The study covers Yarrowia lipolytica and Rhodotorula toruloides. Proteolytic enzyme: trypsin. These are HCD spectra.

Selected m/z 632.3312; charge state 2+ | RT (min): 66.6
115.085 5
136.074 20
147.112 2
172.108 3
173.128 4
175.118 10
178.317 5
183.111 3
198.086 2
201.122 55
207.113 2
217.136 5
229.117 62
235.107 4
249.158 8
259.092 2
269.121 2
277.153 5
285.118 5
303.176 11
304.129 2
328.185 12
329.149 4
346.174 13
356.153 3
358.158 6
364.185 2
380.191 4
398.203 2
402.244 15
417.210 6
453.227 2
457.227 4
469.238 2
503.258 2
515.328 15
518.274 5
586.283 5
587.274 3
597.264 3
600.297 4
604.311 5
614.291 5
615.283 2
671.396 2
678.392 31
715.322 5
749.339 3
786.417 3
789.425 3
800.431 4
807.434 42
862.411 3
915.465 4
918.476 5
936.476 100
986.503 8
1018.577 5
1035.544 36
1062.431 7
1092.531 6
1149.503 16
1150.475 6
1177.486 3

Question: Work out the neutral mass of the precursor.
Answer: M = (m/z − 1.00728) × 2 = 1262.648 Da.

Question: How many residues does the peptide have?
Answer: It contains 10 residues.

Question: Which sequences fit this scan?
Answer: DLVEEYLVQR
Confidence: 99%

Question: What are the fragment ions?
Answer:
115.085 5 unknown
136.074 20 imm(Y)
147.112 2 unknown
172.108 3 unknown
173.128 4 unknown
175.118 10 y1
178.317 5 unknown
183.111 3 unknown
198.086 2 unknown
201.122 55 a2
207.113 2 unknown
217.136 5 unknown
229.117 62 b2
235.107 4 unknown
249.158 8 internal-YL-28
259.092 2 internal-EE
269.121 2 unknown
277.153 5 internal-YL
285.118 5 unknown
303.176 11 y2
304.129 2 unknown
328.185 12 b3
329.149 4 unknown
346.174 13 unknown
356.153 3 unknown
358.158 6 internal-VEE
364.185 2 unknown
380.191 4 unknown
398.203 2 unknown
402.244 15 y3
417.210 6 unknown
453.227 2 unknown
457.227 4 b4
469.238 2 unknown
503.258 2 unknown
515.328 15 y4
518.274 5 y8^2+
586.283 5 unknown
587.274 3 unknown
597.264 3 unknown
600.297 4 unknown
604.311 5 unknown
614.291 5 unknown
615.283 2 unknown
671.396 2 unknown
678.392 31 y5
715.322 5 unknown
749.339 3 b6
786.417 3 unknown
789.425 3 y6-18
800.431 4 unknown
807.434 42 y6
862.411 3 b7
915.465 4 unknown
918.476 5 unknown
936.476 100 y7
986.503 8 unknown
1018.577 5 unknown
1035.544 36 y8
1062.431 7 unknown
1092.531 6 unknown
1149.503 16 unknown
1150.475 6 unknown
1177.486 3 unknown